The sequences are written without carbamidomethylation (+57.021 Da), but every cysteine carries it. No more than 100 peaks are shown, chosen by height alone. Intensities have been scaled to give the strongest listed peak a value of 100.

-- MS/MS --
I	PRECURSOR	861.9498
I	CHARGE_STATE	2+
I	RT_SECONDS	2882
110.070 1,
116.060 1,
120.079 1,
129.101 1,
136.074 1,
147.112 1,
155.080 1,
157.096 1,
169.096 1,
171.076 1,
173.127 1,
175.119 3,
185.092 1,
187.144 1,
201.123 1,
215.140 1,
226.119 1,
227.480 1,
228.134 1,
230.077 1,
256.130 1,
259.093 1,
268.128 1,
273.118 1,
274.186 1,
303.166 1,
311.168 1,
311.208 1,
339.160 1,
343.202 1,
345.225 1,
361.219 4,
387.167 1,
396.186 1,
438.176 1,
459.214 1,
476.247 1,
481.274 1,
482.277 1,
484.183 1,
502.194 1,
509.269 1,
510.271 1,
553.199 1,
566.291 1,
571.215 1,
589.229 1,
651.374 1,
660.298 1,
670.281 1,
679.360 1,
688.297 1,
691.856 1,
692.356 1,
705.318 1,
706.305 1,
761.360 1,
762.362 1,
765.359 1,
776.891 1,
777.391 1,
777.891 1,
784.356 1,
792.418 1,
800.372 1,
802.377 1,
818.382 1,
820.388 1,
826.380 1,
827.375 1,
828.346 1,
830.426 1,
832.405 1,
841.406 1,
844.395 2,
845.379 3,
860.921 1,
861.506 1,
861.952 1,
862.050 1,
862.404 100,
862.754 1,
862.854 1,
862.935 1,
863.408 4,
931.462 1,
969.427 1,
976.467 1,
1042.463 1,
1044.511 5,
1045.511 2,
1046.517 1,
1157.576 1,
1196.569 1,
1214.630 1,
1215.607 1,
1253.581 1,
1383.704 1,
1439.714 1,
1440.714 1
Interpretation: GLP[Oxidation]GPAGLP[Oxidation]GIP[Oxidation]GMDGIR 60%; GLP[Oxidation]GPAGLP[Oxidation]GIPGM[Oxidation]DGIR 10%
These differ only in where the modification sits.
Marked peaks for the leading candidate: 175.119 y(1) +R | 345.225 y(3) +GI | 761.360 y(7) | 931.462 y(9) +GI | 1044.511 y(10) +P[Oxidation] | 691.856 y(14)^2+ | 1439.714 y(15) +G | 776.891 y(16)^2+ +P[Oxidation] | 509.269 b(6) | 566.291 b(7) +G | 792.418 b(9) +LP[Oxidation] | 481.274 a(6) | 226.119 internal GPA | 268.128 internal P[Oxidation]GP | 396.186 internal P[Oxidation]GPAG | 482.277 a(6) 13C | 510.271 b(6) 13C | 692.356 y(14)^2+ 13C | 762.362 y(7) 13C | 777.391 y(16)^2+ 13C | 777.891 y(16)^2+ 13C2 | 1045.511 y(10) 13C | 1046.517 y(10) 13C2 | 1440.714 y(15) 13C

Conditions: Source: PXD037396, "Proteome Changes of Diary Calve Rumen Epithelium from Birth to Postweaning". The material is from Bos taurus. Recorded for this sample: strain: Holstein; material: rumen epithelium. Enzymatic digestion was performed using trypsin. Fragmentation: HCD; instrument: Q Exactive HF.